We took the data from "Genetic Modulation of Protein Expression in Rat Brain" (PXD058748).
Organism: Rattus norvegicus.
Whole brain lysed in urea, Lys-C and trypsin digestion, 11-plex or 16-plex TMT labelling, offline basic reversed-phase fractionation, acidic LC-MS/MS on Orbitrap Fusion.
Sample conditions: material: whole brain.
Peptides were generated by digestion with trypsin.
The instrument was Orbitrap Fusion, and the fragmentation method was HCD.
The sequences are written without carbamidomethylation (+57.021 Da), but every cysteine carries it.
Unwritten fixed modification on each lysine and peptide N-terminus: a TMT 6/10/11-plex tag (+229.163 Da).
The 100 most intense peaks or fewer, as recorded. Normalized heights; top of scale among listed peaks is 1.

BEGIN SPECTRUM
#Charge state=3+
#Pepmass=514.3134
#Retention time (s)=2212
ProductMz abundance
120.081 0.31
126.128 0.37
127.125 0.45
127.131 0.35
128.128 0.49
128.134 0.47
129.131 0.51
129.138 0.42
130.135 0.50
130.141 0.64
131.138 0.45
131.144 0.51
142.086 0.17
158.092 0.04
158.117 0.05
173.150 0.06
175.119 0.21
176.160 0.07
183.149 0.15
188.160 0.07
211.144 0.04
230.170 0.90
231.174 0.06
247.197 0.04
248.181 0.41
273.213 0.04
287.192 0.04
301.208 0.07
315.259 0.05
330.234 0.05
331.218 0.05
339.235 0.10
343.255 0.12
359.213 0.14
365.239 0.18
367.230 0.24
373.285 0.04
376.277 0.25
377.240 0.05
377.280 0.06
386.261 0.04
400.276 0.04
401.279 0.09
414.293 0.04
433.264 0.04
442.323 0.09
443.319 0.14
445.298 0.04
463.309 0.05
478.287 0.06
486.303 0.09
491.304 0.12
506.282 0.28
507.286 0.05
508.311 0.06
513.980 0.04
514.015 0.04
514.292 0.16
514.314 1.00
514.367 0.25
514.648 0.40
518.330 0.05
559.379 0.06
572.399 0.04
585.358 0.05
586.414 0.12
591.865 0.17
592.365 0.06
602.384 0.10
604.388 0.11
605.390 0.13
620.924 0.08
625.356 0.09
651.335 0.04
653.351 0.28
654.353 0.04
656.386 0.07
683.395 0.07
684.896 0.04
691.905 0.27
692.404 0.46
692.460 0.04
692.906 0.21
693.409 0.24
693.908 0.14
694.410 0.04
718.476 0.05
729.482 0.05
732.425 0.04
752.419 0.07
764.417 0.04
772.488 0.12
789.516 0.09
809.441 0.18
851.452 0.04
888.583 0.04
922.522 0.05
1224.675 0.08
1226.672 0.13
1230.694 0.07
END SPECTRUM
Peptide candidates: {"EFFVGLSKR": "99%"}
Modified residues: only the fixed ones
Elemental formula: C67[13C]8H119N15[15N]2O17
Calculated mass: 1539.9179 Da
Backbone bonds with an ion: 7 of 8
From protein: N(G),N(G)-dimethylarginine dimethylaminohydrolase 1 (Ddah1, O08557)
Location: 137-145
Protein's organism: Rattus norvegicus
Observed mass: 1539.918 Da
Peak identities:
ion	m/z
y(1)	175.119
y(5)	789.516
y(6)	888.583
y(7) 2+	518.330
y(8) 2+	591.865
b(1)	359.213
b(2)	506.282
b(3)	653.351
b(4)	752.419
b(5)	809.441
b(6)	922.522
y(1)-NH3	158.092
y(2)-H2O	514.367
y(3)-NH3	602.384
y(5)-NH3	772.488
y(5)-H2O 2+	386.261
a(1)	331.218
a(2)	478.287
a(3)	625.356
precursor-H2O 3+	508.311
precursor 3+	514.314
imm F	120.081
cleaved tag	230.170
tag reporter	126.128
tag reporter	127.125
tag reporter	127.131
tag reporter	128.128
tag reporter	128.134
tag reporter	129.131
tag reporter	129.138
tag reporter	130.135
tag reporter	130.141
tag reporter	131.138
tag reporter	131.144
cleaved tag 13C	231.174
b(2) 13C	507.286
precursor 3+ 13C	514.648
y(8) 2+ 13C	592.365
b(3) 13C	654.353